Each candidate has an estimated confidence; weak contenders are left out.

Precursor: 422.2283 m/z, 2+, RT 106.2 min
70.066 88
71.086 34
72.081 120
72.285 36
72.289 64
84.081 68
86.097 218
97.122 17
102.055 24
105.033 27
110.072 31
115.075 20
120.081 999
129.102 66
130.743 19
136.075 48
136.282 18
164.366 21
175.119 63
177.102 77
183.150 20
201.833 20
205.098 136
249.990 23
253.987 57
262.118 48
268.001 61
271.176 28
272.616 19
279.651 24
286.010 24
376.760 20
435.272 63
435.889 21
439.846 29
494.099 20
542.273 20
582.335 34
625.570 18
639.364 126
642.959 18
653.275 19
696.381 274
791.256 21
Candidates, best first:
1. FGGFFIR | 98%
Modifications: none
Monoisotopic mass: 842.4439 Da
Matched intensity: 65%
Cleavages seen: 5 of 6
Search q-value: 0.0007
Cleavage: one end was not made by the enzyme
Residues whose order the peaks leave open: F5-I6
Peak identities:
70.066 88 unknown
71.086 34 unknown
72.081 120 unknown
72.285 36 unknown
72.289 64 unknown
84.081 68 unknown
86.097 218 Imm-L/I
97.122 17 unknown
102.055 24 unknown
105.033 27 unknown
110.072 31 unknown
115.075 20 unknown
120.081 999 Imm-F
129.102 66 unknown
130.743 19 unknown
136.075 48 unknown
136.282 18 unknown
164.366 21 unknown
175.119 63 y1
177.102 77 a2
183.150 20 unknown
201.833 20 unknown
205.098 136 b2
249.990 23 unknown
253.987 57 unknown
262.118 48 b3
268.001 61 unknown
271.176 28 y2-NH3
272.616 19 unknown
279.651 24 unknown
286.010 24 unknown
376.760 20 unknown
435.272 63 y3
435.889 21 unknown
439.846 29 unknown
494.099 20 unknown
542.273 20 unknown
582.335 34 y4
625.570 18 unknown
639.364 126 y5
642.959 18 unknown
653.275 19 unknown
696.381 274 y6
791.256 21 unknown

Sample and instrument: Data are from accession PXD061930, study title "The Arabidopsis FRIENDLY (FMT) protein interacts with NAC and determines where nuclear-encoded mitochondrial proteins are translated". The sample derives from Arabidopsis thaliana. The study asks which proteins are near the Arabidopsis FRIENDLY (FMT) protein during translation, using TurboID proximity labelling. Seedlings expressing Turbo-FMT or the Turbo-YFP control were labelled with biotin, with or without prior cycloheximide to block translation. Biotinylated proteins were purified and identified by LC-MS/MS. Recorded for this sample: material: seedlings; time: 8 days growth, 6 h biotin labelling; medium: liquid medium; extract: streptavidin-purified biotinylated proteins, on-bead trypsin digest. Enzyme used for proteolysis: trypsin. Run on Q Exactive Plus.